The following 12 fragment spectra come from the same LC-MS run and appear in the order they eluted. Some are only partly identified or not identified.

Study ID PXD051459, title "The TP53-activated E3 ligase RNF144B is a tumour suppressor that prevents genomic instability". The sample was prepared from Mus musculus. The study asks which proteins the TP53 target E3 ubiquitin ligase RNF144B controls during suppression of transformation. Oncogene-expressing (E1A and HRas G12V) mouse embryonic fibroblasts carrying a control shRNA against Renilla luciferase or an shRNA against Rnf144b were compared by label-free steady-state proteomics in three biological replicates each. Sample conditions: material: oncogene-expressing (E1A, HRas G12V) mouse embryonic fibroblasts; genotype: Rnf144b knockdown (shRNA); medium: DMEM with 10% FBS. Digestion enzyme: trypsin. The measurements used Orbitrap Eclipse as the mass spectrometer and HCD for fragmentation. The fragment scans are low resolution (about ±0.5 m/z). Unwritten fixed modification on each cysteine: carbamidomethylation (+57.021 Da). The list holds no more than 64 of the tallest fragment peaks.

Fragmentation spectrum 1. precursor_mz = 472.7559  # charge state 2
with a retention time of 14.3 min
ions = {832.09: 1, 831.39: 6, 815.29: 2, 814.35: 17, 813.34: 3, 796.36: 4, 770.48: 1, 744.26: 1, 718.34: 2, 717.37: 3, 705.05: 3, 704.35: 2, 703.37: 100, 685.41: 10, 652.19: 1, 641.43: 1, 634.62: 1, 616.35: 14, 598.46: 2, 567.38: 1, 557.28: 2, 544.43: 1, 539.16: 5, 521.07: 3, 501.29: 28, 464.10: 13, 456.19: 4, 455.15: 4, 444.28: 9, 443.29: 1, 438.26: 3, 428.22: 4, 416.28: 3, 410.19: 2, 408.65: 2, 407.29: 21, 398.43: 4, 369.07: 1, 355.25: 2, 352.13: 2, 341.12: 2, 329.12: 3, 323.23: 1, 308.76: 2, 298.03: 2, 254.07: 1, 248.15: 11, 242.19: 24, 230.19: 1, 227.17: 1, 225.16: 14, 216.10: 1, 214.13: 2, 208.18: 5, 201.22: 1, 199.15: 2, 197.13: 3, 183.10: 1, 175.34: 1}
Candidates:
1. LQSN[+0.9840]GPVTK (secure)
Mods: deamidation on N4; Monoisotopic mass: 943.4975 Da; Mass error: -0.2 ppm; Intensity explained: 72%; Measured neutral mass: 943.497 Da
Peak identities: 248.15 (y2+ +TK), 444.28 (y4+ +PV), 501.29 (y5+ +G), 616.35 (y6+ +N[+0.9840]), 308.76 (y6++), 703.37 (y7+ +S), 352.13 (y7++), 831.39 (y8+ +Q), 242.19 (b2+ +LQ), 685.41 (y7-H2O+), 813.34 (y8-H2O+), 814.35 (y8-NH3+), 407.29 (y8-H2O++), 225.16 (b2-NH3+), 214.13 (a2+), 704.35 (y7+ M+1), 815.29 (y8-NH3+ M+1)

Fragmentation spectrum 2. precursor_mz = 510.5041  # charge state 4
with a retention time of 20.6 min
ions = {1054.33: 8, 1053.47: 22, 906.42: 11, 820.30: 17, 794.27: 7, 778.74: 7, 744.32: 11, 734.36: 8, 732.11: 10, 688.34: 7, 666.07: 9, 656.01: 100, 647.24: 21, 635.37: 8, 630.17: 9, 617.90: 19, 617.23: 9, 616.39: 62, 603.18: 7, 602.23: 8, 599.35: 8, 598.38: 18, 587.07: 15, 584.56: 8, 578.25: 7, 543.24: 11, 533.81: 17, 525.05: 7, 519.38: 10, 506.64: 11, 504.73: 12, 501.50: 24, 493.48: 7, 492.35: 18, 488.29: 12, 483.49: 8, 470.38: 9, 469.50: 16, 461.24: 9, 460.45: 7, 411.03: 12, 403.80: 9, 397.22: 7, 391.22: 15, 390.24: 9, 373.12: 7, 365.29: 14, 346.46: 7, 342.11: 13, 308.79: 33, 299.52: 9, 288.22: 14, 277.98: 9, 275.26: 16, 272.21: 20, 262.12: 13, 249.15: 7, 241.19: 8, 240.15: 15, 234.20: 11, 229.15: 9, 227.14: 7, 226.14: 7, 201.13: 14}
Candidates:
1. KEPKPEPMEEDLPEN[+0.9840]KK (secure)
Mods: deamidation on N15; Monoisotopic mass: 2037.9929 Da; Mass error: -2.7 ppm; Intensity explained: 41%; Measured neutral mass: 2037.987 Da
Peak identities: 275.26 (y2+ +KK), 390.24 (y3+ +N[+0.9840]), 519.38 (y4+ +E), 616.39 (y5+ +P), 308.79 (y5++), 365.29 (y6++ +L), 666.07 (y11++), 778.74 (y13++ +PE), 483.49 (b4+), 403.80 (b7++ +PEP), 469.50 (b8++ +M), 533.81 (b9++ +E), 656.01 (b11++ +ED), 373.12 (y3-NH3+), 240.15 (b2-H2O+), 460.45 (b8-H2O++), 598.38 (b10++ or y5-H2O+)

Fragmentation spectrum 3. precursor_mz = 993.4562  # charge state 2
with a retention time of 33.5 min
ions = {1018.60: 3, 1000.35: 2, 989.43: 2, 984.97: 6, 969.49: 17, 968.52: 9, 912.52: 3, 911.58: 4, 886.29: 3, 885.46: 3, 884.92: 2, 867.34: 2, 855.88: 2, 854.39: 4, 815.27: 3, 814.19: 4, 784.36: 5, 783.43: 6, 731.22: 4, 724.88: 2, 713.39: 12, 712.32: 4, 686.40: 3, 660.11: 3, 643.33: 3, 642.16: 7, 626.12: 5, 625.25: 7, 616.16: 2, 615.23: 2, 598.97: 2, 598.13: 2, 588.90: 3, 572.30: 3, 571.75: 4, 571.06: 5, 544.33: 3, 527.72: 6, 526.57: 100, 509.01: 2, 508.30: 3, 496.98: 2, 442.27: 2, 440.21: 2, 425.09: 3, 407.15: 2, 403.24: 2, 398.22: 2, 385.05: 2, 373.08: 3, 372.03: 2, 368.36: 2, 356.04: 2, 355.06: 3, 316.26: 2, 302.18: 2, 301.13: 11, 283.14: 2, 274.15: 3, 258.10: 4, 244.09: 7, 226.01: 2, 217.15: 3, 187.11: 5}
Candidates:
1. SEGEGEAATADGGAASVPGAGPK (secure)
Mods: none; Monoisotopic mass: 1984.8974 Da; Mass error: +0.2 ppm; Intensity explained: 30%; Measured neutral mass: 1984.898 Da
Peak identities: 244.09 (y2+ +PK), 301.13 (y3+ +G), 625.25 (y7+), 712.32 (y8+ +S), 783.43 (y9+ +A), 854.39 (y10+ +A), 968.52 (y12+ +GG), 217.15 (b2+ +SE), 274.15 (b3+ +G), 660.11 (b7+), 731.22 (b8+ +A), 283.14 (y3-H2O+), 508.30 (y6-H2O+), 385.05 (b4-H2O+), 571.06 (b6-H2O+), 642.16 (b7-H2O+), 713.39 (b8-H2O+), 814.19 (b9-H2O+), 1000.35 (b11-H2O+), 643.33 (b7-H2O+ M+1)

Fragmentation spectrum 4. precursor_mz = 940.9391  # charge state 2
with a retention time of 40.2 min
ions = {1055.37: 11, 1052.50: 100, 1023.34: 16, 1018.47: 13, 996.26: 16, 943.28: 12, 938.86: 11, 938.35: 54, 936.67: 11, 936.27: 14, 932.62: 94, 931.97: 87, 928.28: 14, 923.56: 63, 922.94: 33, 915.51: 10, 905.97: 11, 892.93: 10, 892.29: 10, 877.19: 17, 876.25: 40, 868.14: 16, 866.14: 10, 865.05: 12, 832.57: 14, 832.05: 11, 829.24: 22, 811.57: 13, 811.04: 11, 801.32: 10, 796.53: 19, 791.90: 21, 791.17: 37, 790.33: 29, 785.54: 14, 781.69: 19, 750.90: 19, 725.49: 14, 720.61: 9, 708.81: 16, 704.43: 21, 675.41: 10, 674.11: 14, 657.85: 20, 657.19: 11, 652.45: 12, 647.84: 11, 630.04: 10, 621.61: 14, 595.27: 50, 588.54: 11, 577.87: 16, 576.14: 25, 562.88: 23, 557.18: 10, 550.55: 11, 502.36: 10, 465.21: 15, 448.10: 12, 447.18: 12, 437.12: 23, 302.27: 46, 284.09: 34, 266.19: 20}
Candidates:
1. EATYINHNFSQQCLR (secure)
Mods: only the fixed ones; Monoisotopic mass: 1879.8635 Da; Mass error: +0.1 ppm; Intensity explained: 45%; Measured neutral mass: 1879.864 Da; Specificity: one end was not made by the enzyme
Peak identities: 576.14 (y4+), 704.43 (y5+ +Q), 791.17 (y6+ +S), 938.35 (y7+ +F), 1052.50 (y8+ +N), 595.27 (y9++ +H), 652.45 (y10++ +N), 790.33 (y12++ +YI), 876.25 (y14++ +AT), 302.27 (b3+ +EAT), 465.21 (b4+ +Y), 829.24 (b7+ +INH), 943.28 (b8+ +N), 284.09 (b3-H2O+), 447.18 (b4-H2O+), 674.11 (b6-H2O+), 437.12 (a4+), 931.97 (prec-H2O++)

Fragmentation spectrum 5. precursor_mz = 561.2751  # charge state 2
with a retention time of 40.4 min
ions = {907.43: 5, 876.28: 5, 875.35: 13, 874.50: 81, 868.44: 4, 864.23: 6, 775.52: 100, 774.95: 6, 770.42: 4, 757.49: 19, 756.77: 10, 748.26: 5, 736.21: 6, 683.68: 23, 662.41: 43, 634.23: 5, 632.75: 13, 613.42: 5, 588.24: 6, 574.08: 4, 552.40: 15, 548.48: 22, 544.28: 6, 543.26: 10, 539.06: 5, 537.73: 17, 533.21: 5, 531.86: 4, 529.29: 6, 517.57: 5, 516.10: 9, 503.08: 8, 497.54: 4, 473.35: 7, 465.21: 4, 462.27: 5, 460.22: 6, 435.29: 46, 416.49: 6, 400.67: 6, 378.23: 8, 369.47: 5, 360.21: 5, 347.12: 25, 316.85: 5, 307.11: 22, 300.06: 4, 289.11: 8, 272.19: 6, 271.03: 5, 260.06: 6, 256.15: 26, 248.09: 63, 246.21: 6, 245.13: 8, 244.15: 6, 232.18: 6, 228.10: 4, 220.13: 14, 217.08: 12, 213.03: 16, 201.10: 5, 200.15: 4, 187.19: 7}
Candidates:
1. SCVLNIGACK (secure)
Mods: only the fixed ones; Monoisotopic mass: 1120.5369 Da; Mass error: -1.1 ppm; Intensity explained: 59%; Measured neutral mass: 1120.536 Da; Specificity: one end was not made by the enzyme
Peak identities: 307.11 (y2+ +CK), 378.23 (y3+ +A), 435.29 (y4+ +G), 548.48 (y5+ +I), 662.41 (y6+ +N), 775.52 (y7+ +L), 874.50 (y8+ +V), 248.09 (b2+ +SC), 347.12 (b3+ +V), 460.22 (b4+ +L), 289.11 (y2-H2O+), 360.21 (y3-H2O+), 757.49 (y7-H2O+), 220.13 (a2+), 552.40 (prec-H2O++), 875.35 (y8+ M+1)

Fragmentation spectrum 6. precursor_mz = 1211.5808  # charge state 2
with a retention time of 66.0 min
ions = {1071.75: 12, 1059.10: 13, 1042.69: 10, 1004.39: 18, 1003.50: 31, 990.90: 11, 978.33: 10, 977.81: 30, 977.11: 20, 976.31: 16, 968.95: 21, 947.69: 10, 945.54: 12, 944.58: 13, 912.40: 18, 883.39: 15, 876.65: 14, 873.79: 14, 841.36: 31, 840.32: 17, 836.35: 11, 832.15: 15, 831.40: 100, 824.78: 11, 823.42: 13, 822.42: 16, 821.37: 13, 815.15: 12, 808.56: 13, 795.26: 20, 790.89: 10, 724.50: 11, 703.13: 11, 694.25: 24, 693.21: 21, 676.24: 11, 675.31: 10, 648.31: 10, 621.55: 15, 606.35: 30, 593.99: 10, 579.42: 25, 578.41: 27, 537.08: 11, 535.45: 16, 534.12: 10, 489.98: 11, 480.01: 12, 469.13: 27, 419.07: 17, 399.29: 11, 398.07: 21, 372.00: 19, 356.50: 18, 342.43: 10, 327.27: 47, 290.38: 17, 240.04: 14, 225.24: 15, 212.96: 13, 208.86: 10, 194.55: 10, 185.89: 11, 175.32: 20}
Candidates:
1. VINAAHSFYN[+0.9840]GTTTLPISDEDR (probable)
Mods: deamidation on N10; Monoisotopic mass: 2421.1448 Da; Mass error: +0.9 ppm; Intensity explained: 38%; Measured neutral mass: 2421.147 Da
Peak identities: 419.07 (y3+ +EDR), 534.12 (y4+ +D), 831.40 (y7+ +PIS), 944.58 (y8+ +L), 327.27 (b3+ +VIN), 398.07 (b4+ +A), 469.13 (b5+ +A), 606.35 (b6+ +H), 693.21 (b7+ +S), 840.32 (b8+ +F), 1003.50 (b9+ +Y), 675.31 (b7-H2O+), 676.24 (b7-NH3+), 822.42 (b8-H2O+), 578.41 (a6+), 1004.39 (b9+ M+1)

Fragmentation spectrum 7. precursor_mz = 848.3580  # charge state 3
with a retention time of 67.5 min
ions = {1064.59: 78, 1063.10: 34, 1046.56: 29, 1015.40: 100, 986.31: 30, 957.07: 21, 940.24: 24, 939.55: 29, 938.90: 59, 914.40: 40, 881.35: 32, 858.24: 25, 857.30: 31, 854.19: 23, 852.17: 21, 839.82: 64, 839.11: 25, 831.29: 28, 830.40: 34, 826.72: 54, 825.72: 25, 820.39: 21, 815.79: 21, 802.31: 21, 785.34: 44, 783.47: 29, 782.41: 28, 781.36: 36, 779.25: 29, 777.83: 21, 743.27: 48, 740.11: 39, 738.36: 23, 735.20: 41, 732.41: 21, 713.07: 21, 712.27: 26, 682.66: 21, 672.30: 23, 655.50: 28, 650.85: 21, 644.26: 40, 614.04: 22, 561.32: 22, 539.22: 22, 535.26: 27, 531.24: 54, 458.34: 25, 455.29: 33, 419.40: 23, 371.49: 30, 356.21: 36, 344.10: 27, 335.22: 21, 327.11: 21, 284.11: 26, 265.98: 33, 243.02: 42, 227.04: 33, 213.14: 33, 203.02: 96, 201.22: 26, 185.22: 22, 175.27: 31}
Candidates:
1. MAESSCDLSSMVEEENVICSHK via the M+1 peak (secure)
Mods: only the fixed ones; Monoisotopic mass: 2541.0492 Da; Intensity explained: 26%; Measured neutral mass: 2542.052 Da (M+1 peak)
Peak identities: 284.11 (y2+ +HK), 531.24 (y4+ +CS), 644.26 (y5+ +I), 743.27 (y6+ +V), 857.30 (y7+ +N), 986.31 (y8+ +E), 672.30 (y11++ +VEE), 881.35 (y15++), 938.90 (y16++ +D), 203.02 (b2+ +MA), 779.25 (b14++), 265.98 (y2-H2O+ or y4++), 781.36 (y13++ or b7+)

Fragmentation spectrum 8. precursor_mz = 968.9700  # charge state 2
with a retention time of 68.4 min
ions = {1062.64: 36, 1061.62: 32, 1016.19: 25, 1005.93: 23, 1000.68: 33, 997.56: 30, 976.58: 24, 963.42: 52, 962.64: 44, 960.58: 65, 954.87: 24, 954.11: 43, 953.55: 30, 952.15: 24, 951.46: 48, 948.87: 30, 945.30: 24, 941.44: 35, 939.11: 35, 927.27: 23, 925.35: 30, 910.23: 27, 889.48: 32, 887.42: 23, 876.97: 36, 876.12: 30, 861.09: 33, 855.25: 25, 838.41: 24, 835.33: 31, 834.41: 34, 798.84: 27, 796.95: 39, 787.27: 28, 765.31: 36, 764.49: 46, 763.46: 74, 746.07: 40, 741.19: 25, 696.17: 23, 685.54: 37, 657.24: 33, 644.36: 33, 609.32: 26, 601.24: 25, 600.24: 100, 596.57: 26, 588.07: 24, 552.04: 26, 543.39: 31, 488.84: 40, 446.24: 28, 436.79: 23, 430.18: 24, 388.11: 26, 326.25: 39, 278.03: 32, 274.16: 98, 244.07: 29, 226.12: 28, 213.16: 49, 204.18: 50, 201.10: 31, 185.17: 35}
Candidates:
1. TGDYNPDLVQAYGPGLEK (secure)
Mods: none; Monoisotopic mass: 1935.9214 Da; Mass error: +2.1 ppm; Intensity explained: 22%; Measured neutral mass: 1935.925 Da; Specificity: one end was not made by the enzyme
Peak identities: 446.24 (y4+), 543.39 (y5+ +P), 600.24 (y6+ +G), 834.41 (y8+ +AY), 962.64 (y9+ +Q), 1061.62 (y10+ +V), 588.07 (y11++ +L), 274.16 (b3+ +TGD), 763.46 (y7+ or b7+), 601.24 (y6+ M+1)

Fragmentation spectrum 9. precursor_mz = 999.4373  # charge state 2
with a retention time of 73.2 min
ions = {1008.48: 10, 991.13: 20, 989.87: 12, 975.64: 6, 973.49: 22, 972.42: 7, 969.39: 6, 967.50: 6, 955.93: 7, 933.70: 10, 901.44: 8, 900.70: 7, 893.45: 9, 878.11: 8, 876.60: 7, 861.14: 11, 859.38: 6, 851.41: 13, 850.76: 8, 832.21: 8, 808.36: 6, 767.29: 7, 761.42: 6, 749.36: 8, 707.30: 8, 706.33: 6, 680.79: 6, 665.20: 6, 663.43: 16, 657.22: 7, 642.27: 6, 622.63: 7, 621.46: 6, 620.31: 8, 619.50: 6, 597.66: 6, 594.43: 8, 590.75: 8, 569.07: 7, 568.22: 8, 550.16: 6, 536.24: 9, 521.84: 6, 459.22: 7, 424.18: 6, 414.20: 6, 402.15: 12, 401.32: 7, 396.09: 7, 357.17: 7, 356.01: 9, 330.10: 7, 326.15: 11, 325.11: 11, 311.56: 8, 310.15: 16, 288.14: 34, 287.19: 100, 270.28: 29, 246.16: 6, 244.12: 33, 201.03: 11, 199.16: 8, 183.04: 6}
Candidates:
1. AEETSTMEEDRVPVICM via the M+1 peak (uncertain)
Measured neutral mass: 1996.860 Da (M+1 peak)
Peak identities: 310.15 (y2+ +CM), 201.03 (b2+ +AE), 330.10 (b3+ +E), 1008.48 (b9+), 183.04 (b2-H2O+), 851.41 (a8+), 989.87 (prec-H2O++)

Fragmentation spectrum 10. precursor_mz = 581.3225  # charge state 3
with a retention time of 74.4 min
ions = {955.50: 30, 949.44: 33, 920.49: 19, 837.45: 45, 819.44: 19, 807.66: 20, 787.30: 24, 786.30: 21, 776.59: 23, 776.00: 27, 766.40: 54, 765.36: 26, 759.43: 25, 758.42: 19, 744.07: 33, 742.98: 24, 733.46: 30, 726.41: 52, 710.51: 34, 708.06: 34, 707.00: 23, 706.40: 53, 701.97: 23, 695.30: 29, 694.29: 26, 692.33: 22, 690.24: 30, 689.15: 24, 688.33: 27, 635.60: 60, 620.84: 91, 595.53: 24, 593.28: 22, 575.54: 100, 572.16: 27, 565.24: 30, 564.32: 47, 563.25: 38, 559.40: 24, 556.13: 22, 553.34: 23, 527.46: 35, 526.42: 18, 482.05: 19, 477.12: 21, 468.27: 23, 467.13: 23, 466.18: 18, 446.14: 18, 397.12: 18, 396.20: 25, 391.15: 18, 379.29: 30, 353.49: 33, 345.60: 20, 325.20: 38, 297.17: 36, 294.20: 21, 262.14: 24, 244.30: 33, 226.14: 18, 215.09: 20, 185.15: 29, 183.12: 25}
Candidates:
1. VSSGYVPPPVATPFVPK (secure)
Mods: none; Monoisotopic mass: 1740.9451 Da; Mass error: +0.4 ppm; Intensity explained: 17%; Measured neutral mass: 1740.946 Da
Peak identities: 244.30 (y2+ +PK), 294.20 (y5++ +PFV), 688.33 (y6+ +T), 759.43 (y7+ +A), 955.50 (y9+ +PV), 706.40 (y13++), 593.28 (b6+), 690.24 (b7+ +P), 787.30 (b8+ +P), 226.14 (y2-H2O+), 325.20 (y3-H2O+)

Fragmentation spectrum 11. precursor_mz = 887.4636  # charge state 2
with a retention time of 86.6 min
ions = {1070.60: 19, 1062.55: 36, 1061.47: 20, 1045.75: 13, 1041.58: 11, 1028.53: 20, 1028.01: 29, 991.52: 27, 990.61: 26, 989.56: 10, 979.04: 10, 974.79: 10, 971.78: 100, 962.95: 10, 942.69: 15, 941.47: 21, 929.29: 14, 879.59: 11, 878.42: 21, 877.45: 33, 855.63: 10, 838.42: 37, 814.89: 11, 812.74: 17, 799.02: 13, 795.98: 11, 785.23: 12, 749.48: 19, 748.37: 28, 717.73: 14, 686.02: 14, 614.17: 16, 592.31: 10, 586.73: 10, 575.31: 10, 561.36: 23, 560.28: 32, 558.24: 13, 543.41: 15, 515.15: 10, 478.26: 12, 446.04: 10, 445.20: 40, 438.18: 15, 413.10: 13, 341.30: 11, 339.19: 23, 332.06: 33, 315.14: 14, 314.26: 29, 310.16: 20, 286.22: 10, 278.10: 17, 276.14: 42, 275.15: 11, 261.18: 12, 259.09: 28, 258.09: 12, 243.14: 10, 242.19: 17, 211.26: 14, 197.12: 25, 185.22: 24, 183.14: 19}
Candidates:
1. VPLQGFAALEGMN[+0.9840]GIQK (probable)
Mods: deamidation on N13; Monoisotopic mass: 1772.9131 Da; Mass error: -0.3 ppm; Intensity explained: 26%; Measured neutral mass: 1772.913 Da
Peak identities: 275.15 (y2+ +QK), 445.20 (y4+ +GI), 560.28 (y5+ +N[+0.9840]), 748.37 (y7+ +GM), 877.45 (y8+ +E), 990.61 (y9+ +L), 1061.47 (y10+ +A), 838.42 (y16++), 197.12 (b2+ +VP), 310.16 (b3+ +L), 438.18 (b4+ +Q), 258.09 (y2-NH3+), 478.26 (b5-NH3+), 446.04 (y4+ M+1)

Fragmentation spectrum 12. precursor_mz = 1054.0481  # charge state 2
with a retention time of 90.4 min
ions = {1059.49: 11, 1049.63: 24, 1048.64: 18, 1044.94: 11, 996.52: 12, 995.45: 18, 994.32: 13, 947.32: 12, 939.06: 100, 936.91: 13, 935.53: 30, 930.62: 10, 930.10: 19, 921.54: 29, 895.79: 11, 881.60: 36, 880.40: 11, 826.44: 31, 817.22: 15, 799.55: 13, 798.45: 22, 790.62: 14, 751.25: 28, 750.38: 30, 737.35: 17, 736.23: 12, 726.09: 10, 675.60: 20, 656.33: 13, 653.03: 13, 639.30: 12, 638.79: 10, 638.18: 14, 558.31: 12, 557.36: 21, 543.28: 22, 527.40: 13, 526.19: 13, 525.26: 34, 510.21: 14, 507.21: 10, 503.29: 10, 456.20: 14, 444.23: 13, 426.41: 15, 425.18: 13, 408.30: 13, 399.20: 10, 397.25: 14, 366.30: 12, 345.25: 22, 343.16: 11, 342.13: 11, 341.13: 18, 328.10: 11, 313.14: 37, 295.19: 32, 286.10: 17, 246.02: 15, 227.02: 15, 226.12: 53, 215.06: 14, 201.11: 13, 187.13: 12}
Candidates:
1. DDPQSITADDLHQLLVVAR via the M+1 peak (secure)
Mods: none; Monoisotopic mass: 2105.0753 Da; Intensity explained: 30%; Measured neutral mass: 2106.082 Da (M+1 peak)
Peak identities: 246.02 (y2+ +AR), 345.25 (y3+ +V), 444.23 (y4+ +V), 557.36 (y5+ +L), 798.45 (y7+ +QL), 935.53 (y8+ +H), 1048.64 (y9+ +L), 675.60 (y12++ +ADD), 726.09 (y13++ +T), 826.44 (y15++ +SI), 328.10 (b3+ +DDP), 456.20 (b4+ +Q), 543.28 (b5+ +S), 656.33 (b6+ +I), 881.60 (b16++), 638.18 (b6-H2O+), 525.26 (b5-H2O+ or y9++), 799.55 (y7+ M+1)